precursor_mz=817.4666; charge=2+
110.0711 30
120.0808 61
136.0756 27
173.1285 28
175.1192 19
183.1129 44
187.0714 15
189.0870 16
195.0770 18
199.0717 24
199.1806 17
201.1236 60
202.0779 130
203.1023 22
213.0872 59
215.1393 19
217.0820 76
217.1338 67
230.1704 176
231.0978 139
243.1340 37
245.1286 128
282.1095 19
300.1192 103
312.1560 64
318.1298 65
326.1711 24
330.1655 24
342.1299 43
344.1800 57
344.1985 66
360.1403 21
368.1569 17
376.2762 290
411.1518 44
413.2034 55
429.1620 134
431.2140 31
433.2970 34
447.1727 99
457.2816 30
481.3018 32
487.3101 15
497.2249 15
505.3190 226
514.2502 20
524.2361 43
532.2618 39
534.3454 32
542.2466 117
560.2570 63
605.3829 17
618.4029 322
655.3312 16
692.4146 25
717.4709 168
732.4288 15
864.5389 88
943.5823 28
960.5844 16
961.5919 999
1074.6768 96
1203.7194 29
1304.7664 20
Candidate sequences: {"ISETELPFVLEK(tmt)": "confident, 99%"}
Mods: a TMT 6/10/11-plex tag on K12 | Theoretical neutral mass: 1632.9177 Da | Precursor error: +0.6 ppm | Share of listed intensity explained: 86% | Bonds covered: 10 of 11 | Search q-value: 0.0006 | Residues whose order the peaks leave open: I1-S2
Ions assigned:
110.0711 30 ?
120.0808 61 immonium F
136.0756 27 ?
173.1285 28 a2
175.1192 19 ?
183.1129 44 b2-H2O
187.0714 15 ?
189.0870 16 internal SE-CO
195.0770 18 ?
199.0717 24 internal SE-H2O
199.1806 17 ?
201.1236 60 b2
202.0779 130 ?
203.1023 22 internal ET-CO
213.0872 59 internal ET-H2O
215.1393 19 internal EL-CO
217.0820 76 internal SE
217.1338 67 internal PF-CO
230.1704 176 intact tag
231.0978 139 internal ET
243.1340 37 internal EL
245.1286 128 internal PF
282.1095 19 ?
300.1192 103 internal SET-H2O
312.1560 64 b3-H2O
318.1298 65 internal SET
326.1711 24 internal TEL-H2O
330.1655 24 b3
342.1299 43 internal ETE-H2O
344.1800 57 internal TEL
344.1985 66 internal PFV
360.1403 21 internal ETE
368.1569 17 ?
376.2762 290 y1
411.1518 44 ?
413.2034 55 b4-H2O
429.1620 134 ?
431.2140 31 b4
433.2970 34 ?
447.1727 99 internal SETE
457.2816 30 internal LPFV
481.3018 32 y6++
487.3101 15 y2-H2O
497.2249 15 ?
505.3190 226 y2
514.2502 20 ?
524.2361 43 ?
532.2618 39 a5
534.3454 32 ?
542.2466 117 b5-H2O
560.2570 63 b5
605.3829 17 ?
618.4029 322 y3
655.3312 16 b6-H2O
692.4146 25 ?
717.4709 168 y4
732.4288 15 ?
864.5389 88 y5
943.5823 28 y6-H2O
960.5844 16 ?
961.5919 999 y6
1074.6768 96 y7
1203.7194 29 y8
1304.7664 20 y9

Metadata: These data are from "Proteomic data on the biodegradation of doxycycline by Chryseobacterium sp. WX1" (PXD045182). The origin of the sample is Chryseobacterium sp. P567. Experimental condition: strain: WX1; material: cells; time: 24 h; medium: doxycycline degradation medium. enzyme=trypsin. Fragmentation by HCD; spectra measured on Orbitrap Exploris 480.